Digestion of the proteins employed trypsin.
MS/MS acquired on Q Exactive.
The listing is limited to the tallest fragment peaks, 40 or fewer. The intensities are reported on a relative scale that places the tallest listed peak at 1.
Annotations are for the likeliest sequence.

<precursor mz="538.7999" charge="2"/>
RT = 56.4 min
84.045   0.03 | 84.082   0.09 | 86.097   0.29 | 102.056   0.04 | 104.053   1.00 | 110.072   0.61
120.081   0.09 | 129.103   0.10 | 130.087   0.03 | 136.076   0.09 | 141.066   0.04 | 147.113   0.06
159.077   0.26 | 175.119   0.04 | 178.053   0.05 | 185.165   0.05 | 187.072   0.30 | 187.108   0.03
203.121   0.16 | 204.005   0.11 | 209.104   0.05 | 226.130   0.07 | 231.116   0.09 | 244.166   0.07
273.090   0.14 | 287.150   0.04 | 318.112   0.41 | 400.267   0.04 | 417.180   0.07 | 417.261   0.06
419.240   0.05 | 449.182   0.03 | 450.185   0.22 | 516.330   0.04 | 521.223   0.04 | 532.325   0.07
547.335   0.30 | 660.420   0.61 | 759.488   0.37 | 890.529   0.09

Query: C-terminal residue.
That is lysine (K).

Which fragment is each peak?
y1 +K 147.113 | y2 +P 244.166 | y3 +R 400.267 | y4 +F 547.335 | y5 +I 660.420 | y6 +V 759.488 | y7 +M 890.529 | b2 +DA 187.072 | b3 +M 318.112 | b4 +V 417.180 | y1-H2O 129.103 | y1-NH3 130.087 | a2 159.077 | internal-MV-CO 203.121 | internal-MV 231.116 | internal-IFR 417.261 | internal-VIFR 516.330 | K-NH3 immonium 84.082 | L/I immonium 86.097 | M immonium 104.053 | F immonium 120.081

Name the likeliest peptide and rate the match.
DAMVIFRPK
Certainty: very strong, 99%

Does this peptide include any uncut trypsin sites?
No site was missed.